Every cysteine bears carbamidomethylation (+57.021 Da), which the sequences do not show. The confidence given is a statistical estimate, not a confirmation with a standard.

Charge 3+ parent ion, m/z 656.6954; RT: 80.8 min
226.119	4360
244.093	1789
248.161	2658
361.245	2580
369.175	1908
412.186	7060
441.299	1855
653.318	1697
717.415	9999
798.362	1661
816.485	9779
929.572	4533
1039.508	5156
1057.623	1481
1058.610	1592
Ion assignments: 248.161 (y(2)), 361.245 (y(3)), 717.415 (y(6)), 816.485 (y(7)), 929.572 (y(8)), 1057.623 (y(10)), 798.362 (b(8)), 1039.508 (b(11)), 369.175 (b(4)-18), 226.119 (PQ internal), 244.093 (DQ internal), 412.186 (PQAD internal)
Shortlist:
  EGVTPQADLGALVDQLLTK, probability 90%
Modified residues: none
Precursor mass error: +3.5 ppm
Taxon: Brucella abortus

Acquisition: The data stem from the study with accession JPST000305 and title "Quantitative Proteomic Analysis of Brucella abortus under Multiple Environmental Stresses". Sample organism: Brucella abortus. Conditions of this sample: strain: 104-M; material: cells. Proteins were cut into peptides with trypsin. Mass spectrometer: Q Exactive.